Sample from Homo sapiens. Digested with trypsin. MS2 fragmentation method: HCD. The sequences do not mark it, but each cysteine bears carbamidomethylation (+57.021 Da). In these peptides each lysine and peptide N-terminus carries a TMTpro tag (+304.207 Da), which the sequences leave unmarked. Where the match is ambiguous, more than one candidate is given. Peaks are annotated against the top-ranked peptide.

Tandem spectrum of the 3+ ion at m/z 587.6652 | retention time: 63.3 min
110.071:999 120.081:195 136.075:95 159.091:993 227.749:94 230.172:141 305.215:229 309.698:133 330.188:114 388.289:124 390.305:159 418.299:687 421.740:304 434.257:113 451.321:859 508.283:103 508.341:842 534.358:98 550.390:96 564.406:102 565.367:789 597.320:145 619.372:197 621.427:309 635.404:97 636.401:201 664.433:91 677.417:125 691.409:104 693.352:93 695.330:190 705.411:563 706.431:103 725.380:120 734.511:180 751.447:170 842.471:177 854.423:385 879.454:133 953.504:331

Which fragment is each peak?
120.08 = imm(F), 159.09 = imm(W), 305.22 = cleaved tag, 390.31 = a1, 418.30 = b1, 451.32 = y1, 508.34 = y2, 565.37 = b2, 619.37 = y3-NH3, 636.40 = y3, 751.45 = b3, 953.50 = b5

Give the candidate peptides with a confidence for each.
IFWSDATQGK
ID confidence: 99%